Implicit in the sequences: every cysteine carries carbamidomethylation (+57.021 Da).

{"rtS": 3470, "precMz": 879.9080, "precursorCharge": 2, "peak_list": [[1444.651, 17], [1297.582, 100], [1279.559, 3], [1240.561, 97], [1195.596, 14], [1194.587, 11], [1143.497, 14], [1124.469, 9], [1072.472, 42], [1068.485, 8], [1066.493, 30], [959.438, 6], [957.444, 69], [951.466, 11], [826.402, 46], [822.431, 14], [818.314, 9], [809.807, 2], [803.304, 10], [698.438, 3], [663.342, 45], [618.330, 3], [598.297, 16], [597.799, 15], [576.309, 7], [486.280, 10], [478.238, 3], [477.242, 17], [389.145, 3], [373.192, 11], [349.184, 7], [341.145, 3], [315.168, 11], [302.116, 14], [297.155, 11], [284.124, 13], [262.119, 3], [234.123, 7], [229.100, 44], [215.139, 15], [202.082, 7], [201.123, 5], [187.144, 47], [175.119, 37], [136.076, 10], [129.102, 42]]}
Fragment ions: Y immonium = 136.076, y1 = 175.119, b2 = 201.123, int. SN = 202.082, int. NF-CO = 234.123, int. NF = 262.119, int. PAD = 284.124, b3-H2O = 297.155, b3 = 315.168, int. GPAD = 341.145, y3 = 349.184, y4 = 477.242, y5 = 576.309, b6-H2O = 598.297, y6 = 663.342, y7 = 826.402, y8 = 957.444, y9 = 1072.472, y11 = 1240.561, y12 = 1297.582, y13 = 1444.651
Ranked matches:
- LSNFGPADMYSVQSSR | very strong
Chemical formula: C75H115N21O26S
Monoisotopic mass: 1757.8043 Da
Error: -1.6 ppm
Explained intensity: 62%
Backbone bonds with an ion: 12 of 15
Residues the ladder does not order: L1-S2, P6-A7

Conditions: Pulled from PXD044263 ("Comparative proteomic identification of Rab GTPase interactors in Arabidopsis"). The sample was taken from Arabidopsis thaliana. The sample: strain: Col-0; material: roots; treatment: naphthyl acetic acid; dose: 5 µM; time: 3 days after treatment (17 days growth); medium: 0.3x Murashige and Skoog, 1% sucrose, liquid; extract: anti-GFP co-immunoprecipitation of crosslinked microsomes. Proteolysis was carried out with trypsin. Mass spectrometer used: Q Exactive.